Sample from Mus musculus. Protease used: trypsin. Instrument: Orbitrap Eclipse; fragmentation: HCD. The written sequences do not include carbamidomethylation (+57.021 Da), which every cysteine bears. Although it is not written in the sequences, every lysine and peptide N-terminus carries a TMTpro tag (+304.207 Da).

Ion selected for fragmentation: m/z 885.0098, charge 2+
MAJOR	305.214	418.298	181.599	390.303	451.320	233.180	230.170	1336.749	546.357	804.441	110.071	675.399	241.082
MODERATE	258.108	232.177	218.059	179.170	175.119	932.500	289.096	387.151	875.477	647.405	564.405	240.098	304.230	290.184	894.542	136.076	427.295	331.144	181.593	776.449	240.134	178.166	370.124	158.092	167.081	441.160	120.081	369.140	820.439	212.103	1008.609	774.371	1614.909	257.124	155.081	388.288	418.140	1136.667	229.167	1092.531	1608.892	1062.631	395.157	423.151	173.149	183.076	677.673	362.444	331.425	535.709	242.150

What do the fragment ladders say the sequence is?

Precursor record: m/z 885.0098 | charge 2+ | neutral mass 1768.005 Da.

Here is the y series, read from the C-terminus and starting from water plus a proton (19.018):
y1 451.320: +432.302 = K(+304.21)
y2 564.405: +113.085 = L/I
y? 894.542: +330.137 = an unresolved gap
Final y -> MH+: 874.47 = an unresolved gap

The b ions, taken from the N-terminus, build up from a proton (1.007):
b1 418.298: +417.291 = L/I with the terminal +304.21
b2 546.357: +128.059 = Q
b3 675.399: +129.042 = E
b4 804.441: +129.042 = E
b5 875.477: +71.036 = A
b6 932.500: +57.023 = G
b7 1092.531: +160.031 = C(+57.02)
MH+ minus water minus the last b ion: 658.47 = an unresolved gap

Given the precursor mass, the b ion at 1092.531 and the y ion at 564.405 break bonds that are 113.08 apart: L/I

The peptide in the match is IQEEAGCLIK, at 1768.005 Da by calculation. These steps cannot tell L from I.

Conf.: 0.99
Peaks accounted for: {"internal EAG-H2O": 240.10, "internal EAG": 258.11, "internal AGC": 289.10, "cleaved tag": 305.21, "internal GCL": 331.14, "internal QEE-H2O": 369.14, "internal QEE": 387.15, "a1": 390.30, "internal EAGC": 418.14, "b1": 418.30, "y1": 451.32, "b2": 546.36, "y2": 564.41, "a3": 647.41, "b3": 675.40, "a4": 776.45, "b4": 804.44, "b5": 875.48, "y5": 894.54, "b6": 932.50, "b7": 1092.53}